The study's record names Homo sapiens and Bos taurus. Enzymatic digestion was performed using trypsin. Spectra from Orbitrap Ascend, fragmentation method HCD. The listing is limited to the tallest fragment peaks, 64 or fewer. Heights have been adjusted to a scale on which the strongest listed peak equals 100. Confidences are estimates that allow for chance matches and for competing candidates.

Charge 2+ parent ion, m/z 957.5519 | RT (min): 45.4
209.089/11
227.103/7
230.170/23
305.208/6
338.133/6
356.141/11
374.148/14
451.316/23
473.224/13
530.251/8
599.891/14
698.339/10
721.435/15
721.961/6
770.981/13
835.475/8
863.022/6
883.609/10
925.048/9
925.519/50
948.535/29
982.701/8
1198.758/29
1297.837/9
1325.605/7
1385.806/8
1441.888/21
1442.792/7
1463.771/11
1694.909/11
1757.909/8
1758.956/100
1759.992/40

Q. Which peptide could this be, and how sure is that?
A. [+42.0106]-TTEVGSVSEVK[+304.2071]K[+304.2071], probability 99%

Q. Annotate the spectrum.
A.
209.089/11 n/a
227.103/7 b(2)-H2O
230.170/23 n/a
305.208/6 n/a
338.133/6 n/a
356.141/11 b(3)-H2O
374.148/14 n/a
451.316/23 y(1)
473.224/13 b(4)
530.251/8 b(5)
599.891/14 n/a
698.339/10 b(7)-H2O
721.435/15 y(8) 2+
721.961/6 n/a
770.981/13 y(9) 2+
835.475/8 n/a
863.022/6 n/a
883.609/10 y(2)
925.048/9 n/a
925.519/50 n/a
948.535/29 parent-H2O 2+
982.701/8 y(3)
1198.758/29 y(5)
1297.837/9 y(6)
1325.605/7 n/a
1385.806/8 n/a
1441.888/21 y(8)
1442.792/7 n/a
1463.771/11 b(11)
1694.909/11 n/a
1757.909/8 n/a
1758.956/100 n/a
1759.992/40 n/a